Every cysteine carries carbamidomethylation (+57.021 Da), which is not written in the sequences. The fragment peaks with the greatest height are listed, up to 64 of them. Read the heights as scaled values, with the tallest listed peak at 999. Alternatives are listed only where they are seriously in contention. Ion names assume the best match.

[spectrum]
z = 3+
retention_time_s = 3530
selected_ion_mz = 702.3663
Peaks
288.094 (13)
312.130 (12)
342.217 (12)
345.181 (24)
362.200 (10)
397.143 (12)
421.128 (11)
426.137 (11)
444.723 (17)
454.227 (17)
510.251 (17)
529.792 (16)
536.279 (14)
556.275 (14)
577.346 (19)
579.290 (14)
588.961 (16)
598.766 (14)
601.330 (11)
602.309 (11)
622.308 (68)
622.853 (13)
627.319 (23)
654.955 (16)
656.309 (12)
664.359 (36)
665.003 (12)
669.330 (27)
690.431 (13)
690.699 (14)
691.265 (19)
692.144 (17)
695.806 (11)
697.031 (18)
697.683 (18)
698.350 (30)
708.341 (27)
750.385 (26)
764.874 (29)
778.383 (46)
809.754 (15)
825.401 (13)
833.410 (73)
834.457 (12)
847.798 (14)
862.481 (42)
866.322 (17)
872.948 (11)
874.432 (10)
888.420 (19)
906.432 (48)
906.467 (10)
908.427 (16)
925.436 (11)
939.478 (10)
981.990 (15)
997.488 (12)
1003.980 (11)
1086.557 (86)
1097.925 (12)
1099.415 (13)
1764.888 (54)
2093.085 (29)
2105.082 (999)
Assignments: 2105.082 [p], 1086.557 [b10], 833.410 [y15 2+], 622.308 [y11 2+], 1764.888 [y16], 906.432 [y8], 778.383 [y7], 862.481 [b8], 664.359 [b12 2+], 764.874 [y14 2+], 708.341 [y13 2+], 750.385 [b14 2+], 345.181 [y3-NH3], 888.420 [y8-H2O], 577.346 [b5], 444.723 [y8-H2O 2+], 588.961 [y16 3+], 690.431 [b6], 362.200 [y3], 874.432 [y16-NH3 2+], 939.478 [y17 2+]
Top candidate: INIVHIGDSHIQGDLMTNK (confident)
Mods: none
Calculated mass: 2104.0735 Da
Matched intensity: 73%
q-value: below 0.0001
Organism: Flavobacterium johnsoniae
Neutral mass: 2104.077 Da
Residues whose order the peaks leave open: I1-N2, G7-D8, S9-H10, G13-D14, L15-M16, T17-K19

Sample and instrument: The material is from Flavobacterium johnsoniae. Proteins were subjected to digestion with trypsin. The mass spectrometer used for acquisition was timsTOF Pro.